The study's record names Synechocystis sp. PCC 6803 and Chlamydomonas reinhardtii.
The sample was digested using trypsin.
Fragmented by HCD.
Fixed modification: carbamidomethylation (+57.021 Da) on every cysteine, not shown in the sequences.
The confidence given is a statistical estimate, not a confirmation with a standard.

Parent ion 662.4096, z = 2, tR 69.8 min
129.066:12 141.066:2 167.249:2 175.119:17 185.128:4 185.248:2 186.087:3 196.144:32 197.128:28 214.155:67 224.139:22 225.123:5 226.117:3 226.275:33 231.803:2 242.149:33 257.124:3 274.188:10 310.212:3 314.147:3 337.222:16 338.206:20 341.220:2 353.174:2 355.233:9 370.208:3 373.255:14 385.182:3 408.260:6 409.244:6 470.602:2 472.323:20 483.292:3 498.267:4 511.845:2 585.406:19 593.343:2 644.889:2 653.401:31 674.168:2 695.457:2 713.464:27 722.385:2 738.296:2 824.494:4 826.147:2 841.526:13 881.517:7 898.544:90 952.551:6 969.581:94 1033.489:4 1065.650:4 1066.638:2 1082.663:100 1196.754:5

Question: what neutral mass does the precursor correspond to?
1322.805 Da, calculated as (m/z − 1.00728) × 2.

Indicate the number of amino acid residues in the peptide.
12 residues.

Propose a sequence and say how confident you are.
QILAGQQIVVVR
Estimated confidence: 99%

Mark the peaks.
129.066 is AG internal, 175.119 is y1, 185.128 is LA internal, 186.087 is GQ internal, 214.155 is a2, 224.139 is b2-18, 225.123 is b2-17, 242.149 is b2, 257.124 is QQ internal, 274.188 is y2, 314.147 is GQQ internal, 337.222 is b3-18, 338.206 is b3-17, 341.220 is QIV internal, 355.233 is b3, 370.208 is QQI internal, 373.255 is y3, 385.182 is AGQQ internal, 408.260 is b4-18, 409.244 is b4-17, 472.323 is y4, 483.292 is b5, 585.406 is y5, 593.343 is b6-18, 653.401 is precursor-18(2+), 713.464 is y6, 722.385 is b7-17, 824.494 is y7-17, 841.526 is y7, 881.517 is y8-17, 898.544 is y8, 952.551 is y9-17, 969.581 is y9, 1082.663 is y10

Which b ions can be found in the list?
b2, b3 and b5.

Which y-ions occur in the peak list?
y1, y2, y3, y4, y5, y6, y7, y8, y9 and y10.